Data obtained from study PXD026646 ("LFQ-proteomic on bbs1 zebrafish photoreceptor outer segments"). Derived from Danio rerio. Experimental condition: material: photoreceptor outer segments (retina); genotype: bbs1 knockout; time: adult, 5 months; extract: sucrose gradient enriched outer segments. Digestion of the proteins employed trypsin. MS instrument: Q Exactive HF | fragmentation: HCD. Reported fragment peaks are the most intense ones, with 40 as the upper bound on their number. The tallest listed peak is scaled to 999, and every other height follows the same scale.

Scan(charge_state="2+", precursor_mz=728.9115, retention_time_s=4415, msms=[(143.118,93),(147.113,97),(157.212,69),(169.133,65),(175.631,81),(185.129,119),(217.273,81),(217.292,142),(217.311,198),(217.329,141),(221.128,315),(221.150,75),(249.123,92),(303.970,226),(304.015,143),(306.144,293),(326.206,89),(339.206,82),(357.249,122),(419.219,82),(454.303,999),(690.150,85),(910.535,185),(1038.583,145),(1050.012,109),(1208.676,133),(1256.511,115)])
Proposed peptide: TFGLQATNAVPPLK (prob. 0.99)
Modifications: none | Molecular formula: C67H109N17O19 | Calculated monoisotopic mass: 1455.8086 Da | Precursor mass error: -0.1 ppm | Explained intensity: 51% | From protein: Ubiquinone biosynthesis monooxygenase COQ6, mitochondrial (coq6, F1RAX8) | Residues: 462-475 | Precursor neutral mass: 1455.808 Da | Order not fixed by the main ion series: T1-F2, A6-V10, P12-L13
Peak assignments:
147.113	y1+
357.249	y3+
454.303	y4+
910.535	y9+
1038.583	y10+
249.123	b2+
306.144	b3+
221.128	a2+